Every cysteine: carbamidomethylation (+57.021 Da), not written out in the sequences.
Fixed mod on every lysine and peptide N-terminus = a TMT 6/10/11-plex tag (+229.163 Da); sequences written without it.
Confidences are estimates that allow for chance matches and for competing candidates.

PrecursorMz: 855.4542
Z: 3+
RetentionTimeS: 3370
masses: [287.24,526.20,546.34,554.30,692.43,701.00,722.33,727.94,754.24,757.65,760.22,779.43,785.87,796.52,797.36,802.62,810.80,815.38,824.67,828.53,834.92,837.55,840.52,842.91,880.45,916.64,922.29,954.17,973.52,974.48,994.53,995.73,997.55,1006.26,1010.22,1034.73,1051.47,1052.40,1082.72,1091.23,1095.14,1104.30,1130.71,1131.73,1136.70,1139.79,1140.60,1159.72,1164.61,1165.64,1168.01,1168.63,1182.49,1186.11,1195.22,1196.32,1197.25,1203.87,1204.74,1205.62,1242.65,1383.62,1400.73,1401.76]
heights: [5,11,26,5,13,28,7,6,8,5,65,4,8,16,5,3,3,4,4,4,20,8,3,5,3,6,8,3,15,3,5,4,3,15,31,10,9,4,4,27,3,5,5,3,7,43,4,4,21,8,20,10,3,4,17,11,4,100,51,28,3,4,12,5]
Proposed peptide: GPP[+15.9949]GPAGTNGIP[+15.9949]GTRGPSGEP[+15.9949]GK
Confidence in the match: 0.70
Observed mass: 2563.341 Da
Fragment matches: 287.24 = b1; 546.34 = y3; 554.30 = b4; 701.00 = y12++; 722.33 = b6; 757.65 = y13++; 760.22 = y22+++; 779.43 = b7; 785.87 = y14++; 796.52 = b15++; 842.91 = y15++; 880.45 = b8; 922.29 = y17++; 973.52 = y8; 974.48 = y8 iso1; 994.53 = b9; 1006.26 = y19++; 1010.22 = b20++; 1034.73 = y20++; 1051.47 = b10; 1052.40 = b10 iso1; 1091.23 = y21++; 1095.14 = b22++; 1130.71 = y22-H2O++; 1139.79 = y22++; 1164.61 = b11; 1165.64 = b11 iso1; 1400.73 = y12; 1401.76 = y12 iso1

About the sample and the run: The sample derives from Mus musculus. Cleavage enzyme: trypsin. Spectra were recorded on Orbitrap Fusion Lumos using CID fragmentation. MS2 resolution: low (0.5 m/z tolerance).